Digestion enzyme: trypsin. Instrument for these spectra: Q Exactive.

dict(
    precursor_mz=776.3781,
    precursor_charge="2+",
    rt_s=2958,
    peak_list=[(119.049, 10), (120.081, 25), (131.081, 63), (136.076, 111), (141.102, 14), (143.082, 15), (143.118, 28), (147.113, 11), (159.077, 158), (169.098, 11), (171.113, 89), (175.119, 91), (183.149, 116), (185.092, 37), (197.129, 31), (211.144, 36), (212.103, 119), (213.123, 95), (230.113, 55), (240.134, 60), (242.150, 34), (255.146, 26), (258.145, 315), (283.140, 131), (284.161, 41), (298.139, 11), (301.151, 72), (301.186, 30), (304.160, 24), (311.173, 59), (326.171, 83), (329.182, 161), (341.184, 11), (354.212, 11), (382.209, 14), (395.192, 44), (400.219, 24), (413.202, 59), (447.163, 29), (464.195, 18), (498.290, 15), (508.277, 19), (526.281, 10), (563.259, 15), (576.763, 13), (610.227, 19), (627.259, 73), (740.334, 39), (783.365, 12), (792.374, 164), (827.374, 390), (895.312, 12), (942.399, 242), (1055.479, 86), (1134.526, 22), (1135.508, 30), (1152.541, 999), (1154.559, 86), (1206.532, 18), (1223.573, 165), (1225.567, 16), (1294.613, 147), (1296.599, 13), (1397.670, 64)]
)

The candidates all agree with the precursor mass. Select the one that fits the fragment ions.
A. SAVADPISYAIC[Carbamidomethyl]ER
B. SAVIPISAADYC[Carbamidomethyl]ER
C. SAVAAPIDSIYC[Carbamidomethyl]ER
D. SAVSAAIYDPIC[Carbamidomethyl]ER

Answer: C
Count the b and y ions that match: 8 for A, 7 for B, 16 for C and 6 for D.

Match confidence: 99%
Ion assignments:
1152.541  y9
827.374  y6
258.145  b3
942.399  y7
1223.573  y10
329.182  b4
159.077  b2
1294.613  y11
183.149  internal PI-28
136.076  immonium Y
175.119  y1
171.113  internal AV
1055.479  y8
326.171  internal PID
627.259  y4
131.081  a2
240.134  b3-18
311.173  b4-18
413.202  internal PIDS
740.334  y5
211.144  internal PI
242.150  internal AVA
301.186  a4
1135.508  y9-17
447.163  y3-17
143.118  internal AV-28
304.160  y2
400.219  b5
1134.526  y9-18
610.227  y4-17
1206.532  y10-17
464.195  y3
143.082  internal AA
141.102  internal AP-28
382.209  b5-18
576.763  y9^2
169.098  internal AP